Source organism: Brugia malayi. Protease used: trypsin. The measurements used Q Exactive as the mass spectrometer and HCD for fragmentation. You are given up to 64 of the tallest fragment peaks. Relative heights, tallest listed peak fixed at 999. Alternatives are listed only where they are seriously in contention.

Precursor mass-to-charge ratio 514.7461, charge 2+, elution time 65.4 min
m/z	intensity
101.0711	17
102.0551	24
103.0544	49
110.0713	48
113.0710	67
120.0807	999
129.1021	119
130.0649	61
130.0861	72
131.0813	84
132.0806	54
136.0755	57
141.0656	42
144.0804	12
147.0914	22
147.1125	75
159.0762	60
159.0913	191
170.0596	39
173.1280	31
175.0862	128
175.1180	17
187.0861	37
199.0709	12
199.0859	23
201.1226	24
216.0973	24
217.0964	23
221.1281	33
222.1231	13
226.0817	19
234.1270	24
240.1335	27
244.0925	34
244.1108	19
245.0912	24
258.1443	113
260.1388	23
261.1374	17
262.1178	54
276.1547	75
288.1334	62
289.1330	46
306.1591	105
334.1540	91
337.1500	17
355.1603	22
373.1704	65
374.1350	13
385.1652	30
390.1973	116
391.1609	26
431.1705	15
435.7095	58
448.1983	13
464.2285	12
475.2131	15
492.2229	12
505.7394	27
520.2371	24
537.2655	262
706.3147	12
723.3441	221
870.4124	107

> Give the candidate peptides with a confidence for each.
GTFWFNEK - very high

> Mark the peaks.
{"102.0551": "Imm-E", "120.0807": "Imm-F", "129.1021": "y1-H2O", "130.0861": "y1-NH3", "131.0813": "a2", "141.0656": "b2-H2O", "147.1125": "y1", "159.0762": "b2", "159.0913": "Imm-W", "216.0973": "int. NE-CO", "226.0817": "int. NE-H2O", "244.0925": "int. NE", "258.1443": "y2-H2O", "262.1178": "int. FN", "276.1547": "y2", "288.1334": "b3-H2O", "306.1591": "int. FW-CO", "334.1540": "int. FW", "373.1704": "y3-NH3", "390.1973": "y3", "391.1609": "int. FNE", "435.7095": "y6^2", "448.1983": "int. WFN", "464.2285": "a4", "492.2229": "b4", "505.7394": "p-H2O^2", "520.2371": "y4-NH3", "537.2655": "y4", "706.3147": "y5-NH3", "723.3441": "y5", "870.4124": "y6"}